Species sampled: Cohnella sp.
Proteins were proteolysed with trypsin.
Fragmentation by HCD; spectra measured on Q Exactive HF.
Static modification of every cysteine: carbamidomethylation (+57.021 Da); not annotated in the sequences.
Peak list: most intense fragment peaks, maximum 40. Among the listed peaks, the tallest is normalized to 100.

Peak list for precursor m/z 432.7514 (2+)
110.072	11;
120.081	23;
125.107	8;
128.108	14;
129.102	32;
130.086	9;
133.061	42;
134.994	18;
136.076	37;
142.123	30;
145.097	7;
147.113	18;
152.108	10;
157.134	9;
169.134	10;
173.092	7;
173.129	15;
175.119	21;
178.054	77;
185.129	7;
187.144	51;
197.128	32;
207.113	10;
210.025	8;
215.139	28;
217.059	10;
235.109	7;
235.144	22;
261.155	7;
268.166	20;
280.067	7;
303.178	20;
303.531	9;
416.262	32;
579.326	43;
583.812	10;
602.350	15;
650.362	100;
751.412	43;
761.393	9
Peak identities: 650.362 -> y6+, 187.144 -> a2+, 579.326 -> y5+, 751.412 -> y7+, 136.076 -> imm Y, 197.128 -> b2-H2O+, 416.262 -> y4+, 215.139 -> b2+, 175.119 -> y1+, 268.166 -> b3-H2O+, 303.178 -> y3+, 207.113 -> int. AY-CO, 157.134 -> int. LA-CO, 173.092 -> int. TA, 185.129 -> int. LA, 235.109 -> int. AY, 145.097 -> int. TA-CO
Proposed peptide: LTAYLAGR
P(correct): 0.99
Theoretical neutral mass: 863.4865 Da
Matched intensity: 53%
Bonds covered: 6 of 7
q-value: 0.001
From protein: Probable endonuclease 4 (nfo, A0ABT6TKI4)
Residues: 363-370
Stretches of unproven order: A6-G7